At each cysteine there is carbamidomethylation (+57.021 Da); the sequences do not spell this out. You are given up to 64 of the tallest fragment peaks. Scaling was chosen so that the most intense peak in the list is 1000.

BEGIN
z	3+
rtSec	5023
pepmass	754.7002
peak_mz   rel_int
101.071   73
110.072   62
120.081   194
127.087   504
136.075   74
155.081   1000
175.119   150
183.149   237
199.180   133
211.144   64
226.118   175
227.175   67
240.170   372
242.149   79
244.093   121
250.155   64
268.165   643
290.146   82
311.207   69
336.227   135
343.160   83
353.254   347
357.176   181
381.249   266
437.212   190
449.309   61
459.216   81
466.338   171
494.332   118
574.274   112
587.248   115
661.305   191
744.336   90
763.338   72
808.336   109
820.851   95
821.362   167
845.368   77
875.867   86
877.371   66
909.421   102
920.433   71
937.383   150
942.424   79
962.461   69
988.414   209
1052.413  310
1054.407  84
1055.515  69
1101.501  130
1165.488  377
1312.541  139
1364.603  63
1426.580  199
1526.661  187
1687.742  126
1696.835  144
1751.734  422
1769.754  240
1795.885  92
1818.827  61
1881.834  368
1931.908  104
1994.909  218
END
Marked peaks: y1 (175.119), y2 (290.146), y3 (437.212), y4 (574.274), y5 (661.305), y6 (808.336), y7 (937.383), y8 (1052.413), y9 (1165.488), y12^2 (763.338), y13^2 (820.851), y15 (1881.834), y16 (1994.909), b2 (155.081), b3 (268.165), b4 (381.249), b5 (494.332), y6-CH4SO (744.336), y8-CH4SO (988.414), y14-NH3 (1751.734), y14-H2O^2 (875.867), b3-H2O (250.155), a2 (127.087), a3 (240.170), a4 (353.254), a5 (466.338), int PI-CO (183.149), int IL-CO (199.180), int PI (211.144), int IL (227.175), int LQ (242.149), int QD (244.093), int QDV (343.160), int LQD (357.176), Imm-Q (101.071), Imm-H (110.072), Imm-F (120.081)
Rank 1: GPILLQDVNFLDEM[Oxidation]SHFDR, firm
Mods: oxidation on M14 | Calculated mass: 2261.0787 Da | Precursor error: +0.0 ppm | Share of listed intensity explained: 73% | Bond coverage: 15 of 18 | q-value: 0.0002 | Protein: Catalase (Cat, P17336) | Location: 46-64 | Taxon: Drosophila melanogaster

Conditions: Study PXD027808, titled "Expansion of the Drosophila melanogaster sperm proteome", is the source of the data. This one is from Drosophila melanogaster. Sample conditions: strain: w1118; material: sperm from seminal vesicles; time: 7 days old; medium: cornmeal medium. Digest: trypsin. Measured on Q Exactive.